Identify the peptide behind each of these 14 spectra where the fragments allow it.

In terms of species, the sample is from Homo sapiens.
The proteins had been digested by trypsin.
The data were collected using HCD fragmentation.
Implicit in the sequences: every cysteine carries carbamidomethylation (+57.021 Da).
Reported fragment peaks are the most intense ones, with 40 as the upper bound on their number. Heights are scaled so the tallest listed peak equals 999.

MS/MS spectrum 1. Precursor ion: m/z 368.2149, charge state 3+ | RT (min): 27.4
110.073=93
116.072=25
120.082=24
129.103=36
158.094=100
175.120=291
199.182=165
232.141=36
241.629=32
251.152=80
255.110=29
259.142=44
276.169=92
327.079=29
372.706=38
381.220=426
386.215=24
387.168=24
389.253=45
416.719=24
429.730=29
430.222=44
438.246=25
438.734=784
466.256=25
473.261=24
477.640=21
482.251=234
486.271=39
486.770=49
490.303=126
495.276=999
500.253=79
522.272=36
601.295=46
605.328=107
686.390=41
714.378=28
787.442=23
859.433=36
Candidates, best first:
  LLN[Deamidated]RDTITR (confidence 0.99)
Identified fragments: y1-17 158.094; y1 175.120; a2 199.182; y2-17 259.142; y2 276.169; y6-17^2 372.706; y6^2 381.220; internal-N[Deamidated]RD 387.168; y3 389.253; y7-18^2 429.730; y7-17^2 430.222; y7^2 438.734; y8-18^2 486.271; y4 490.303; y8^2 495.276; internal-LN[Deamidated]RD 500.253; y5 605.328; a6 686.390; b6 714.378; y7-17 859.433

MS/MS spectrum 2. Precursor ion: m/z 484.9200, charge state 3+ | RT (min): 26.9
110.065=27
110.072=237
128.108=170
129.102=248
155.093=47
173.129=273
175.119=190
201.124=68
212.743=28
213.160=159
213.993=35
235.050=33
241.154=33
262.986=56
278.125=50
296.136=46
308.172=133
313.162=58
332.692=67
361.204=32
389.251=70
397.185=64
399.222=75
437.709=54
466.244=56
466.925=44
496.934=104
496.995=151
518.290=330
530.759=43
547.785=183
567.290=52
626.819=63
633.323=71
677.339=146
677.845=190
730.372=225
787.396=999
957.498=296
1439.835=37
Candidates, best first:
  VTSAHK[Acetyl]GPDETLR (confidence 0.99)
Identified fragments: imm(H) 110.072; a2 173.129; y1 175.119; b2 201.124; internal-SAH-18 278.125; internal-SAH 296.136; internal-HK[Acetyl] 308.172; y3 389.251; internal-TSAH 397.185; internal-SAHK[Acetyl] 466.244; y4 518.290; y9^2 547.785; y11^2 626.819; y5 633.323; y12^2 677.339; y12^2 M+1 677.845; y6 730.372; y7 787.396; y8 957.498

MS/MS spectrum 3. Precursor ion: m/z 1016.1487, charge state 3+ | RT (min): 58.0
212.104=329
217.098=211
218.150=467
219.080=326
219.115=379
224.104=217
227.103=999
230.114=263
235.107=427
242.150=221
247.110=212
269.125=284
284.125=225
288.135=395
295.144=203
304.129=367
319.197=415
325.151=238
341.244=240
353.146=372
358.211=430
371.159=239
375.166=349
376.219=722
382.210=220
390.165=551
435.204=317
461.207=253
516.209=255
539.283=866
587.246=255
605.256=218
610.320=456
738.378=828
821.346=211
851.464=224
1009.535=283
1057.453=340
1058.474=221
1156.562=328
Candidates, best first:
  SGPEYASFFAVMGASAAM[Oxidation]VFSALGAAYGTAK (confidence 0.60)
  SGPEYASFFAVM[Oxidation]GASAAMVFSALGAAYGTAK (confidence 0.30)
Identified fragments for the leading candidate: internal-ASA-18 212.104; y2 218.150; internal-AM[Oxidation] 219.080; internal-FA 219.115; b3-18 224.104; internal-PE 227.103; internal-ASA 230.114; internal-YA 235.107; internal-ALG 242.150; internal-M[Oxidation]V 247.110; internal-GPE 284.125; internal-FF 295.144; y3 319.197; b4-18 353.146; y4-18 358.211; b4 371.159; y4 376.219; internal-PEY 390.165; b5-18 516.209; y5 539.283; b6-18 587.246; b6 605.256; y6 610.320; y8 738.378; b8-18 821.346; y9 851.464; y11 1009.535; b10 1057.453

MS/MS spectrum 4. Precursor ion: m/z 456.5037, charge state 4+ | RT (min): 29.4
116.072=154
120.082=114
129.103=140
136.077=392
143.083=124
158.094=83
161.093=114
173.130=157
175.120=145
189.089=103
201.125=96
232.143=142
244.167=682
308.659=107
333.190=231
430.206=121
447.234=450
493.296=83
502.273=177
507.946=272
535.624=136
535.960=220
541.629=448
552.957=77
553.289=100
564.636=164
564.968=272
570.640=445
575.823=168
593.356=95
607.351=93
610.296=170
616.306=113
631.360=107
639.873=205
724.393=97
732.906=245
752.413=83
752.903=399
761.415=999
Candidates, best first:
  LSTGGEKLRGTLYNTGR (confidence 0.99)
Identified fragments: imm(Y) 136.077; y1-17 158.094; internal-ST-28 161.093; a2 173.130; y1 175.120; internal-ST 189.089; b2 201.125; y2 232.143; y3 333.190; y4-17 430.206; y4 447.234; y14^3 507.946; y15^3 541.629; y16^3 570.640; y10^2 575.823; b12^2 607.351; y5 610.296; y11-17^2 631.360; y11^2 639.873; y13-17^2 724.393; y13^2 732.906; y14-18^2 752.413; y14-17^2 752.903; y14^2 761.415

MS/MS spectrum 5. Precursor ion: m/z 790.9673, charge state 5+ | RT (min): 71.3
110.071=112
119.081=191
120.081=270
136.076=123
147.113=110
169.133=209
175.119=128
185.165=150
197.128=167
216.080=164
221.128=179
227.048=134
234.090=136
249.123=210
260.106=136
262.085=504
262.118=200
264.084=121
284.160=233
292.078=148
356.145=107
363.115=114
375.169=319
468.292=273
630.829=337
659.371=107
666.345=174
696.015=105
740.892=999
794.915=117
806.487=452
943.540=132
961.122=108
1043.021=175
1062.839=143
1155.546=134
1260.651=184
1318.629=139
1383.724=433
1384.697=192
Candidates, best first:
  TCLVCMASFCQEHLQPHFDSPAFQDHPLQPPVR via the M+1 peak (confidence 0.90)
Identified fragments: imm(H) 110.071; imm(F) 120.081; y1 175.119; a2 234.090; b2 262.085; internal-CMA 363.115; b3 375.169; y4 468.292; y14^2 794.915; y7 806.487; y8 943.540; y18^2 1043.021

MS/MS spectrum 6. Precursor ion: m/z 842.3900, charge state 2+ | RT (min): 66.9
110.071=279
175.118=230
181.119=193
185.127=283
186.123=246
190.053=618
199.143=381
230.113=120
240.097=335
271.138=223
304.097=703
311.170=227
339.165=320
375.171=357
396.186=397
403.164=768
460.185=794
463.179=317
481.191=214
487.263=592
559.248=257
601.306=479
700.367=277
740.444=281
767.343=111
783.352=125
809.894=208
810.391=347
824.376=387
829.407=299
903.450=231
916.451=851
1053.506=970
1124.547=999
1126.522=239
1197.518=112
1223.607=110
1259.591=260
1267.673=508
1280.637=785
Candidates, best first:
  [Carbamyl]-M[Oxidation]NVGVAHSEVNPNTR (confidence 0.99)
Identified fragments: imm(H) 110.071; y1 175.118; internal-NVG 271.138; internal-VNP 311.170; y4 487.263; y5 601.306; y6 700.367; y7 829.407; y8 916.451; y9 1053.506; y10 1124.547; b11 1197.518; y11 1223.607; y12 1280.637

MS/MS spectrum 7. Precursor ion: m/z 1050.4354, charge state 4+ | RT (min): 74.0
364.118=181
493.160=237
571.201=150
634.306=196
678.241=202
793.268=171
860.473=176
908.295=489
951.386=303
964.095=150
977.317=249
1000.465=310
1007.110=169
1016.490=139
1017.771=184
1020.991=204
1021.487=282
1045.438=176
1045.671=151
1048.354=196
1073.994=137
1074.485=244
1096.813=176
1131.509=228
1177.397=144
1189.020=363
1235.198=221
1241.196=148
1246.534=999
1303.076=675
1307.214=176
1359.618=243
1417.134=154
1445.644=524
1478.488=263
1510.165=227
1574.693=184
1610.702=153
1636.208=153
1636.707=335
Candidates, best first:
  MESEGGADDSAEEGDLLDDDDNEDRGDDQLELIKDDEK via the M+1 peak (confidence 0.90)
Identified fragments: y5 634.306; y7 860.473; y25^3 964.095; y26^3 1007.110; y18^2 1073.994; y19^2 1131.509; y20^2 1189.020; y34^3 1241.196; y21^2 1246.534; y22^2 1303.076; y23^2 1359.618; y24^2 1417.134; y25^2 1445.644; y26^2 1510.165; y27^2 1574.693

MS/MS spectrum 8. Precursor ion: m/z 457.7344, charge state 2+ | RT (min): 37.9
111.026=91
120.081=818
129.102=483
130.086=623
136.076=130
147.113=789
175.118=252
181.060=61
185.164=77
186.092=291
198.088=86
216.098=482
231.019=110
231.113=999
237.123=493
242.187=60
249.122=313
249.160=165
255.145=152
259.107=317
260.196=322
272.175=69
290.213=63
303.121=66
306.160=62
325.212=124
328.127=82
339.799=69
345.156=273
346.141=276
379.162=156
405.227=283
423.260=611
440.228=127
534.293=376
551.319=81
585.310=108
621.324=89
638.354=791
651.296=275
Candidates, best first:
  Q[Deamidated]FSQYIK (confidence 0.99)
Identified fragments: imm(F) 120.081; y1-18 129.102; y1-17 130.086; imm(Y) 136.076; y1 147.113; internal-SQ-18 198.088; internal-SQ 216.098; y2-18 242.187; a2 249.122; b2-18 259.107; y2 260.196; b3-18 346.141; internal-SQY 379.162; y3 423.260; y4-17 534.293; y4 551.319; y5-17 621.324; y5 638.354

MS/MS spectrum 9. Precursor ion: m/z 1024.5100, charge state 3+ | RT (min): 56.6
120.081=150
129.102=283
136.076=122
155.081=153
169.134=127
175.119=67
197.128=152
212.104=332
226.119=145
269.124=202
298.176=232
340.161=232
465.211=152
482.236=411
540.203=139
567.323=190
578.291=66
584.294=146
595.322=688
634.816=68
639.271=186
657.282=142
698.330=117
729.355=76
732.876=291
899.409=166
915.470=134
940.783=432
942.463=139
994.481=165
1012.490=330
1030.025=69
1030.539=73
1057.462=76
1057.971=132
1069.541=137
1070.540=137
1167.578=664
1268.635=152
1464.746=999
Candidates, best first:
  EEGGGQVELIPN[Deamidated]GVNIPVTPQNVYEYVR (confidence 0.70)
  EEGGGQVELIPNGVN[Deamidated]IPVTPQNVYEYVR (confidence 0.15)
  EEGGGQVELIPNGVNIPVTPQNVYEYVR via the M+1 peak (confidence 0.05)
Identified fragments for the leading candidate: imm(Y) 136.076; internal-PV-28 169.134; y1 175.119; internal-PV 197.128; internal-PQ 226.119; internal-PVT 298.176; internal-PQN 340.161; b6-18 540.203; y9^2 584.294; y10^2 634.816; b7-18 639.271; b7 657.282; y5 729.355; y12^2 732.876; b9 899.409; y16-18^2 915.470; y7 942.463; b10-18 994.481; b10 1012.490; y18^2 1030.539; y8 1070.540; y9 1167.578; y10 1268.635; y12 1464.746

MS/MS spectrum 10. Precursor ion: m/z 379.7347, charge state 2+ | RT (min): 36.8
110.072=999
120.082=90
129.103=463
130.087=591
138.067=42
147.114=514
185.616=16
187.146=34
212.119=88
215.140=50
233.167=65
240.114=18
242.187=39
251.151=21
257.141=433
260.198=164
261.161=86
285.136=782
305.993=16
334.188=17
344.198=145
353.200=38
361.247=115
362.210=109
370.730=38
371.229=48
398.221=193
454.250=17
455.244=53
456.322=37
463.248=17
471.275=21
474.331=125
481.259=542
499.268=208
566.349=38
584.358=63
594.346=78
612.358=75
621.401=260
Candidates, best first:
  HFLTLK (confidence 0.99)
Identified fragments: imm(H) 110.072; imm(F) 120.082; y1-18 129.103; y1-17 130.087; y1 147.114; internal-LT-28 187.146; internal-LT 215.140; internal-FL-28 233.167; y2-18 242.187; a2 257.141; y2 260.198; internal-FL 261.161; b2 285.136; internal-FLT-18 344.198; y3 361.247; internal-FLT 362.210; prec-18^2 370.730; b3 398.221; y4-18 456.322; a4 471.275; y4 474.331; b4-18 481.259; b4 499.268; a5 584.358; b5-18 594.346; b5 612.358; y5 621.401

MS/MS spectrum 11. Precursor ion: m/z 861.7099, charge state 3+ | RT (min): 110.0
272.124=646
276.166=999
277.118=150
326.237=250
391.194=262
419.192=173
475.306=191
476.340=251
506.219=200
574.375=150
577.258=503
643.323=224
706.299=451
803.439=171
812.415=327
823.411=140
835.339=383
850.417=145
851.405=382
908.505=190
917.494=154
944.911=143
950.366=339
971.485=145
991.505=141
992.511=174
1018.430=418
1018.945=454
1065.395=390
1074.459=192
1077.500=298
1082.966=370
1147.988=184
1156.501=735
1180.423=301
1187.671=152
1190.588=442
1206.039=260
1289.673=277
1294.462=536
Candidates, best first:
  [Carbamyl]-EVFEFRPELVNDDDEEADDTR (confidence 0.99)
Identified fragments: b2 272.124; y2 276.166; internal-FE 277.118; y3 391.194; b3 419.192; y4 506.219; y5 577.258; y6 706.299; a6 823.411; y7 835.339; b6 851.405; y16^2 944.911; y8 950.366; y9 1065.395; y18-17^2 1074.459; b8 1077.500; y18^2 1082.966; y19-17^2 1147.988; y19^2 1156.501; y10 1180.423; b9 1190.588; y20^2 1206.039; y11 1294.462

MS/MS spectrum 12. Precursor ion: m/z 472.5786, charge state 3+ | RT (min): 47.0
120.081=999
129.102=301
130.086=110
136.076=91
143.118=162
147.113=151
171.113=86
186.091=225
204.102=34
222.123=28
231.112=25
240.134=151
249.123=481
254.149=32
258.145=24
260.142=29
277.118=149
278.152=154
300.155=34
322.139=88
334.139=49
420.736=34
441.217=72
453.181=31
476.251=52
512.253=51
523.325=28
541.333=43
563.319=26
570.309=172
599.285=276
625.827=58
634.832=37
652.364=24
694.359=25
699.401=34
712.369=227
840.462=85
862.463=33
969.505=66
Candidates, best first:
  FEGLEKISAYMK (confidence 0.99)
Identified fragments: imm(F) 120.081; y1-18 129.102; y1-17 130.086; imm(Y) 136.076; internal-GL-28 143.118; y1 147.113; internal-GL 171.113; internal-EK-18 240.134; a2 249.123; internal-EK 258.145; y2-18 260.142; b2 277.118; y2 278.152; internal-EGL 300.155; internal-SAY 322.139; b3 334.139; y7^2 420.736; y3 441.217; internal-SAYM 453.181; y8-18^2 476.251; y4 512.253; y10^2 570.309; y5 599.285; y11-18^2 625.827; y11^2 634.832; y6-18 694.359; y6 712.369; y7 840.462; y8 969.505

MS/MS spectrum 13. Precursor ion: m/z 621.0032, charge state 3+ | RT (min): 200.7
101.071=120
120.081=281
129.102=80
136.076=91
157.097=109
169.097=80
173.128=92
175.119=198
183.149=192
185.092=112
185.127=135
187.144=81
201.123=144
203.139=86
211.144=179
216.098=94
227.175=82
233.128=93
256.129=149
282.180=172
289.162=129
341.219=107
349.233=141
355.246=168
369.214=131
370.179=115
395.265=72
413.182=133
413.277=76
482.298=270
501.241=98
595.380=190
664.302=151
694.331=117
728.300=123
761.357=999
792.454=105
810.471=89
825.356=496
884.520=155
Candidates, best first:
  SPALLLSQLLPYM[Oxidation]ENR (confidence 0.99)
Identified fragments: imm(Q) 101.071; imm(Y) 136.076; a2 157.097; y1 175.119; b2 185.092; b3 256.129; internal-PAL 282.180; y2 289.162; a4 341.219; b4 369.214; internal-PALL 395.265; y6^2 413.182; b5 482.298; y4-64 501.241; b6 595.380; y5-64 664.302; y5 728.300; y6-64 761.357; b8-18 792.454; b8 810.471; y6 825.356

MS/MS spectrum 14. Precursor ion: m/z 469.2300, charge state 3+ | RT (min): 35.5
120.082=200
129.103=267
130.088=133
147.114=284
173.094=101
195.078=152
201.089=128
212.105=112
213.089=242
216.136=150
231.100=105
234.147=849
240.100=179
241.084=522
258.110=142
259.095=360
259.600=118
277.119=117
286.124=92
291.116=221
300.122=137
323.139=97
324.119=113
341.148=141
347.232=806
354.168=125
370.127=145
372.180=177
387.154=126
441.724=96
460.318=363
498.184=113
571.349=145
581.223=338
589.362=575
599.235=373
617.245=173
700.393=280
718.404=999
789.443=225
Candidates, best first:
  EEEQTAEEILSK (confidence 0.99)
Identified fragments: y1-18 129.103; y1-17 130.088; y1 147.114; internal-TA 173.094; internal-AE 201.089; y2-18 216.136; a2 231.100; y2 234.147; internal-EQ-18 240.100; b2-18 241.084; internal-EQ 258.110; b2 259.095; y3 347.232; internal-EEI-18 354.168; b3-18 370.127; internal-EEI 372.180; internal-EEQ 387.154; y4 460.318; b4-18 498.184; y5-18 571.349; y5 589.362; b5-18 599.235; b5 617.245; y6-18 700.393; y6 718.404; y7 789.443